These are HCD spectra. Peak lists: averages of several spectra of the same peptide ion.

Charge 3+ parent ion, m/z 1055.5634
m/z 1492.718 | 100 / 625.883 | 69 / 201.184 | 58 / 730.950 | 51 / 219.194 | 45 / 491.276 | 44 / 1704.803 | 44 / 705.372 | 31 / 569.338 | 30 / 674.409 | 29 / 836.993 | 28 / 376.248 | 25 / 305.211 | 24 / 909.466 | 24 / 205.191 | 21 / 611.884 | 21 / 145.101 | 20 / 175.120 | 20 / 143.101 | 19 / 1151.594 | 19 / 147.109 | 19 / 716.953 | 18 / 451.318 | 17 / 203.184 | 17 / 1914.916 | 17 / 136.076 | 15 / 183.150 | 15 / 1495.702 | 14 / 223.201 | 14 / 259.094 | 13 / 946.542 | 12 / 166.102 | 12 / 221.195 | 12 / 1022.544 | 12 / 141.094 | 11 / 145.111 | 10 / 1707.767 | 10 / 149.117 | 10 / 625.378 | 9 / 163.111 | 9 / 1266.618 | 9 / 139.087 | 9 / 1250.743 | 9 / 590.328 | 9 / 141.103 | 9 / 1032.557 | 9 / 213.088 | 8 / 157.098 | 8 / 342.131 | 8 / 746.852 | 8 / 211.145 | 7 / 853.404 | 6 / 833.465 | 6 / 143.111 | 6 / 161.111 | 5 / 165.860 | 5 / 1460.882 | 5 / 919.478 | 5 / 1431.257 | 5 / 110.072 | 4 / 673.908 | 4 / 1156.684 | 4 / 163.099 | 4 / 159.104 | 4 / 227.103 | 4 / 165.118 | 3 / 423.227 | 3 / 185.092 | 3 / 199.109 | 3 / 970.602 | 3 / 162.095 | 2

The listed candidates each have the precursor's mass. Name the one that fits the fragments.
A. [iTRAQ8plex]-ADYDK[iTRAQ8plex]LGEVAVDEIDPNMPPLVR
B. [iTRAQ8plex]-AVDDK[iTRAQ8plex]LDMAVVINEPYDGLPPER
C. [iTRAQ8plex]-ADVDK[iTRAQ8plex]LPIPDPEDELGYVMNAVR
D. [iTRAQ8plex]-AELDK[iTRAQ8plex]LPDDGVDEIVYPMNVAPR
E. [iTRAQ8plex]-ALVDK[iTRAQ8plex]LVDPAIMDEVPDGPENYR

(C)

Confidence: very strong
Assigned peaks: imm Y = 136.08, y1 = 175.12, LP-28 internal = 183.15, PD-28 internal = 185.09, PE-28 internal = 199.11, LP internal = 211.15, PD internal = 213.09, PE internal = 227.10, whole tag = 305.21, DPE internal = 342.13, b1 = 376.25, PIPD internal = 423.23, b2 = 491.28, b5^2+ = 569.34, b3 = 590.33, b6^2+ = 625.88, b7^2+ = 674.41, b4 = 705.37, b8^2+ = 730.95, y13^2+ = 746.85, b10^2+ = 836.99, y8 = 909.47, y9 = 1022.54, y10 = 1151.59, b6 = 1250.74, y11 = 1266.62, b8 = 1460.88, y13 = 1492.72, y15 = 1704.80, y17 = 1914.92